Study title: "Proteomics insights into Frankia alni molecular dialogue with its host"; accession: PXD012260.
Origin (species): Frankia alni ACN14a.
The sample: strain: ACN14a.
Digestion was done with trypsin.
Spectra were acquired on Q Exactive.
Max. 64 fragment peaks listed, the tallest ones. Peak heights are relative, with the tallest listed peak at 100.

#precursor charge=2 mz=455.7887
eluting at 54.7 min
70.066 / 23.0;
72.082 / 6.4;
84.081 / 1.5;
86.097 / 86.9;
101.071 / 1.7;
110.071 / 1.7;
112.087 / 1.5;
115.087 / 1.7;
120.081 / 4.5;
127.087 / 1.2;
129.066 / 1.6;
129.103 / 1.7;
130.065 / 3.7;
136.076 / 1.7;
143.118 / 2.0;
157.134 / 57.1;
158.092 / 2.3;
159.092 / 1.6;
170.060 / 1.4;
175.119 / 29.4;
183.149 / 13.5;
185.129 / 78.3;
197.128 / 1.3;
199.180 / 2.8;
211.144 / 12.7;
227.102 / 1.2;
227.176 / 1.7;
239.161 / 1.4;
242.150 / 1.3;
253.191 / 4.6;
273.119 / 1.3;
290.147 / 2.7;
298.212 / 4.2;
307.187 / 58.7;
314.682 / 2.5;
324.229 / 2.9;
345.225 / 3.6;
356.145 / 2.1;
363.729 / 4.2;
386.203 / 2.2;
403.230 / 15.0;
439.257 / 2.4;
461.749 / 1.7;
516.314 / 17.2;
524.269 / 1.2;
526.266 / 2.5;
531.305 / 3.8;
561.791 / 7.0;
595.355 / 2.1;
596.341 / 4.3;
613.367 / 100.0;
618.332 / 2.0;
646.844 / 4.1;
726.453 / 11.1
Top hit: ALLPLLDR - 99%
Mods: none
Calculated monoisotopic mass: 909.5648 Da
Precursor mass error: -2.1 ppm
Cleavages seen: 6 of 7
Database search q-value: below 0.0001
Protein: Pyruvate dehydrogenase (FRAAL1802, Q0RPS6)
Assigned peaks:
y1 175.12
y2 290.15
y3 403.23
y4 516.31
y5 613.37
y5 2+ 307.19
y6 726.45
y6 2+ 363.73
b2 185.13
b3 298.21
y1-NH3 158.09
y2-NH3 273.12
y3-NH3 386.20
y5-H2O 595.36
y5-NH3 596.34
a2 157.13
int LP-CO 183.15
int LL-CO 199.18
int LP 211.14
int LL 227.18
int LLP 324.23
int PLLD 439.26
immonium P 70.07
immonium L/I 86.10
immonium R-NH3 112.09